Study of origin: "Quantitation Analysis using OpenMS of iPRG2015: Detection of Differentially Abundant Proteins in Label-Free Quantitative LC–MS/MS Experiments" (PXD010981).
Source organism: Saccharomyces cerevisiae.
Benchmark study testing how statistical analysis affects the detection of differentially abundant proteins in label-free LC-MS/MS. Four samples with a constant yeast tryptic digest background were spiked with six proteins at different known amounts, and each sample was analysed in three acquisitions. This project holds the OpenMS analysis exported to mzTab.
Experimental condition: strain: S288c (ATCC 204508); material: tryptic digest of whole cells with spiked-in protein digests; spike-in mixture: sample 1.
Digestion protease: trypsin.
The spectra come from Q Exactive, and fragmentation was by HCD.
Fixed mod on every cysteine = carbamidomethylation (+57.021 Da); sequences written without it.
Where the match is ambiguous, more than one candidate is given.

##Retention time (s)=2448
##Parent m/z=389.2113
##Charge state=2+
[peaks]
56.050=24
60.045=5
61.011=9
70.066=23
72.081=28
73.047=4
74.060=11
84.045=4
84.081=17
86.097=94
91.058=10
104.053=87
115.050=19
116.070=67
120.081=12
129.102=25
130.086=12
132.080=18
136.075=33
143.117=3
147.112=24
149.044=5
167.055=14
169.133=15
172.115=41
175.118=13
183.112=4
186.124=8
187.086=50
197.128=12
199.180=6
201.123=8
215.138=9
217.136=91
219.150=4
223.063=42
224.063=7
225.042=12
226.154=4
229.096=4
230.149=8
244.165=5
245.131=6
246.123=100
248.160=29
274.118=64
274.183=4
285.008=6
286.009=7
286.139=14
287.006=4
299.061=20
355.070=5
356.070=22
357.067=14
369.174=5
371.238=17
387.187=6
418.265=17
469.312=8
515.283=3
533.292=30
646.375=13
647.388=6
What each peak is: 74.060 is immonium T, 84.081 is immonium K-NH3, 86.097 is immonium L/I, 104.053 is immonium M, 129.102 is y1-H2O, 130.086 is y1-NH3, 147.112 is y1, 201.123 is y4-NH3²⁺, 217.136 is a2, 230.149 is y2-H2O, 245.131 is b2, 248.160 is y2, 286.139 is int(IDG), 387.187 is int(DGLT), 418.265 is y4, 515.283 is y5-H2O, 533.292 is y5, 646.375 is y6
Proposed peptide: MIDGLTK
Confidence: 99%
Modifications: none
Bond coverage: 5 of 6
Source protein: RuvB-like protein 2 (RVB2, Q12464)
Residues: 175-181
Measured neutral mass: 776.408 Da
Stretches of unproven order: G4-L5